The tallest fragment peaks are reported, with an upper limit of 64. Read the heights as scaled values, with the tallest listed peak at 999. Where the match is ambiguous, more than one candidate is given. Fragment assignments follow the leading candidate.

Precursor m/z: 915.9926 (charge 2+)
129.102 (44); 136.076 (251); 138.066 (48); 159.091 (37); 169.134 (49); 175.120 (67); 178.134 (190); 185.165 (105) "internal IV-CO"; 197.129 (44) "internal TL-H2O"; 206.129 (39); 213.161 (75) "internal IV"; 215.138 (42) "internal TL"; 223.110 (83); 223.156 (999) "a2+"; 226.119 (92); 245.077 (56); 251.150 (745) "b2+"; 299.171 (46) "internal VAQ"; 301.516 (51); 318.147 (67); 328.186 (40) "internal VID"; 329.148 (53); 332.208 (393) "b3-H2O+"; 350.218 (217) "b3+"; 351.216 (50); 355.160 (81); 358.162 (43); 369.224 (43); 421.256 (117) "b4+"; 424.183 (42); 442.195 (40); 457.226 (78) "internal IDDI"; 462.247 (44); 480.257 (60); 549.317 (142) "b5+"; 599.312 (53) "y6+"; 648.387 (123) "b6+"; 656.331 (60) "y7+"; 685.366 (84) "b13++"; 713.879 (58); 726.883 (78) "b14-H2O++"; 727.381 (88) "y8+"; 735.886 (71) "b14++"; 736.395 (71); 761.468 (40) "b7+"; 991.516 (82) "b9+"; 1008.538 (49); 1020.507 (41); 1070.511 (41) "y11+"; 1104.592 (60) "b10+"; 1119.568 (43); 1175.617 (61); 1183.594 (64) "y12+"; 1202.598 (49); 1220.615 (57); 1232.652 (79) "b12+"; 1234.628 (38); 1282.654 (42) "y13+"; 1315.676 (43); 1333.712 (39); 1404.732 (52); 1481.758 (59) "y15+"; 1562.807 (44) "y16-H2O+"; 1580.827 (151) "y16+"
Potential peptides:
* HIVAQVIDDIAGHTLASA [high, 99%]
Modified residues: none | Molecular formula: C80H131N23O26 | Error: +3.9 ppm | Share of listed intensity explained: 67% | Taxon: Streptomyces peucetius | Peptide ends: one end was not made by the enzyme

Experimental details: The sample derives from Streptomyces peucetius subsp. caesius. The proteins underwent trypsin digestion. Data were collected with HCD fragmentation on Q Exactive HF.